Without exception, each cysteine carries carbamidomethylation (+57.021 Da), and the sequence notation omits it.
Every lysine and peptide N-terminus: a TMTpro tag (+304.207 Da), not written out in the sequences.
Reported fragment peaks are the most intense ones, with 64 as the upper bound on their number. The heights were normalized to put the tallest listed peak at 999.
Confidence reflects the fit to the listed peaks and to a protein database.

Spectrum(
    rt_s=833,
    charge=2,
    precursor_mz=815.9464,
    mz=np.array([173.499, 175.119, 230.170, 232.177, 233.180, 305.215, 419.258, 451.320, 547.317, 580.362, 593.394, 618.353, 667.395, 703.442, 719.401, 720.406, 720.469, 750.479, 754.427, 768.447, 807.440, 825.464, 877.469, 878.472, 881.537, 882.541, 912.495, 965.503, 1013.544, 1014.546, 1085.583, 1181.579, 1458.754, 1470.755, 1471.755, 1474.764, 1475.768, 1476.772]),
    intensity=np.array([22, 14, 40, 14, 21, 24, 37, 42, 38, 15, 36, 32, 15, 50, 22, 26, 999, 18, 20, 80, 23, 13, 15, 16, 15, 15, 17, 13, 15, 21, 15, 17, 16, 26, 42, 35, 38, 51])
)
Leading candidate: NQATSASSEK
Probability: 99%
Mods: only the fixed ones
Molecular formula: C55[13C]14H117N15[15N]4O25
Explained intensity: 17%
Backbone bonds with an ion: 9 of 9
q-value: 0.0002
Precursor neutral mass: 1629.878 Da
Order not shown by the fragments: none
Identified fragments: whole tag = 305.215; b(1) = 419.258; y(1) = 451.320; b(2) = 547.317; y(2) = 580.362; b(3) = 618.353; y(3) = 667.395; b(4) = 719.401; y(4) = 754.427; prec-NH3++ = 807.440; y(5) = 825.464; b(6) = 877.469; b(6) iso1 = 878.472; y(6) = 912.495; y(7) = 1013.544

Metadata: The biological source of the sample is Rattus norvegicus. Experimental condition: material: whole brain. Protein digestion was performed with trypsin. Instrument used: Orbitrap Fusion. Fragmentation used: HCD.